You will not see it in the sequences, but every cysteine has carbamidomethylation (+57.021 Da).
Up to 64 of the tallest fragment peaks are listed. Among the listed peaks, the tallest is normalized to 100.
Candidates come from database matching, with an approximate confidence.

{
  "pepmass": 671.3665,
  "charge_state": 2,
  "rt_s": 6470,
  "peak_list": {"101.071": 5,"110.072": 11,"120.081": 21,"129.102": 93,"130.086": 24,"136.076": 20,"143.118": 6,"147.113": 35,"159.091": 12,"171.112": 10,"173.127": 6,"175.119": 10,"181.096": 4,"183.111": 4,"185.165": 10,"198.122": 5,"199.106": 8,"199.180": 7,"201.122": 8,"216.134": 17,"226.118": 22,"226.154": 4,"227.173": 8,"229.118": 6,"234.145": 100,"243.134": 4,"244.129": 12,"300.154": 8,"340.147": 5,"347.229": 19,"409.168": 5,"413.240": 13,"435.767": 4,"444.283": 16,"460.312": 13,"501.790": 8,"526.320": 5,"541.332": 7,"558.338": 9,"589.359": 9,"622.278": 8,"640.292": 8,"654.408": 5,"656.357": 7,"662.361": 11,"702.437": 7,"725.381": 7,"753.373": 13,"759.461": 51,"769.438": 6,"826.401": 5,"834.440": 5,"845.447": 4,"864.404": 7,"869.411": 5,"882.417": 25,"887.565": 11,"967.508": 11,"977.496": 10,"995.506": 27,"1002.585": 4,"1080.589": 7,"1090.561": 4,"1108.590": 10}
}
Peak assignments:
mz,ion
147.113,y1 +K
234.145,y2 +S
347.229,y3 +I
460.312,y4 +L
589.359,y5 +E
702.437,y6 +L
759.461,y7 +G
887.565,y8 +K
444.283,y8++
1002.585,y9 +D
501.790,y9++
558.338,y10++ +L
340.147,b3 +(pyro)-QDL
640.292,b6 +DKG
753.373,b7 +L
882.417,b8 +E
995.506,b9 +L
1108.590,b10 +I
129.102,y1-H2O
130.086,y1-NH3
216.134,y2-H2O
435.767,y8-NH3++
622.278,b6-H2O
864.404,b8-H2O
977.496,b9-H2O
1090.561,b10-H2O
725.381,a7
967.508,a9
1080.589,a10
662.361,precursor-H2O++
143.118,int GL-CO
171.112,int GL
173.127,int IS-CO
183.111,int IS-H2O
199.180,int LI-CO
201.122,int IS
227.173,int LI
229.118,int DL
243.134,int LE
244.129,int DK
300.154,int GLE
413.240,int GLEL
101.071,imm Q
Suggested sequence: (pyro)-QDLDKGLELISK
Confidence: 0.99
Also possible: none close
Elemental formula: C59H100N14O21 | Precursor mass error: -0.2 ppm | Backbone bonds with an ion: 10 of 11 | Precursor neutral mass: 1340.718 Da

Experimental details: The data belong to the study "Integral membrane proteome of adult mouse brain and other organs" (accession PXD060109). Origin (species): Mus musculus. Sample details: genotype: wild type; material: bladder; extract: integral membrane fraction (carbonate-extracted); time: adult. Proteins were subjected to digestion with trypsin.